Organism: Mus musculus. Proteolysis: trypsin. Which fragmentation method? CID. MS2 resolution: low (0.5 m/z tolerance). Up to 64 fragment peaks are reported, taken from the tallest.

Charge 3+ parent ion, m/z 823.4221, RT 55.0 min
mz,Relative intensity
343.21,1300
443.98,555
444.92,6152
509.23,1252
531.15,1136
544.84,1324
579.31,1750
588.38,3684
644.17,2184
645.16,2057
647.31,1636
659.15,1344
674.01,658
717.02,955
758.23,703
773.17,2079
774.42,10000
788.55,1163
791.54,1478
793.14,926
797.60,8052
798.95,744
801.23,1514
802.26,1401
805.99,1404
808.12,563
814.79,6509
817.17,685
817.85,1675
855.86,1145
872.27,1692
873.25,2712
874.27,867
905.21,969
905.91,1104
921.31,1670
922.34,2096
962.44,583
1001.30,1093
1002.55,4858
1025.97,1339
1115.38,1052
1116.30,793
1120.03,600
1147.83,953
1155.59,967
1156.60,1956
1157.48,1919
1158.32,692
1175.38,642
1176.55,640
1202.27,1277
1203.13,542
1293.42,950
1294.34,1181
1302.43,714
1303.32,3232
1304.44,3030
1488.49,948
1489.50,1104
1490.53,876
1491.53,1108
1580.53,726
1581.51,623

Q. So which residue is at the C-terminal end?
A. Arginine [R].

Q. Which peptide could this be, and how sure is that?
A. [TMT6plex]-GK[TMT6plex]EDEASPC[Carbamidomethyl]DYVLQVSGR
Certainty: secure

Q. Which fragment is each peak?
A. y6 = 659.15; y7 = 758.23; y8 = 921.31; y11 = 1293.42; y11^2+ = 647.31; y14 = 1580.53; b2 = 644.17; b3 = 773.17; b4^2+ = 444.92; b5^2+ = 509.23; b6^2+ = 544.84; b7 = 1175.38; b7^2+ = 588.38; b10^2+ = 774.42; b11^2+ = 855.86; b12^2+ = 905.21; b13^2+ = 962.44; b14^2+ = 1025.97; b17^2+ = 1147.83; b9^2+ or y13-H2O^2+ = 717.02; p-H2O^3+ = 817.17; y14 13C = 1581.51